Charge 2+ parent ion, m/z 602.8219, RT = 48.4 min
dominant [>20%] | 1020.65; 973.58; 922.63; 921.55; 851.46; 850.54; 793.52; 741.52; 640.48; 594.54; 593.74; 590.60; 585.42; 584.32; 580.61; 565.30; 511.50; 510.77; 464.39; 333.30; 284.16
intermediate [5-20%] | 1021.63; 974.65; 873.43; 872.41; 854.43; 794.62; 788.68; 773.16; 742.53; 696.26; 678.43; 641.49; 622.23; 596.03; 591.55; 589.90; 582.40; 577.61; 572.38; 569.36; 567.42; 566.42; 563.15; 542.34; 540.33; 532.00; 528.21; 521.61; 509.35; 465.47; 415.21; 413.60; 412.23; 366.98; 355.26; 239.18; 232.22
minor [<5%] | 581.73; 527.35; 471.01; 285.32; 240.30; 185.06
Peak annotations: 232.22 y2, 284.16 b3, 333.30 y3, 355.26 b4, 412.23 b5, 464.39 y4, 465.47 y4 isotope, 509.35 b6-H2O, 510.77 y10^2, 527.35 b6, 565.30 y5, 566.42 y5 isotope, 593.74 parent-H2O^2, 640.48 b7, 641.49 b7 isotope, 678.43 y6, 741.52 b8, 742.53 b8 isotope, 793.52 y7, 794.62 y7 isotope, 850.54 y8, 851.46 y8 isotope, 872.41 b9, 873.43 b9 isotope, 921.55 y9, 922.63 y9 isotope, 973.58 b10, 974.65 b10 isotope, 1020.65 y10, 1021.63 y10 isotope
Match: ALVAGDITMTGR
Chance of being right: 99%
Competing matches: none close
Precursor mass error: +0.9 ppm
Share of listed intensity explained: 70%
Bond coverage: 9 of 11
From protein: Methionine synthase (SAMN02745229_03604, A0A1M6DX32)
Species: Butyrivibrio fibrisolvens
Observed mass: 1203.629 Da
Residues the ladder does not order: A1-L2, G11-R12

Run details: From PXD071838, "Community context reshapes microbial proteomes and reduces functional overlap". Proteolysis was carried out with trypsin. Fragmentation used: CID. Fragment m/z values are accurate only to about 0.5.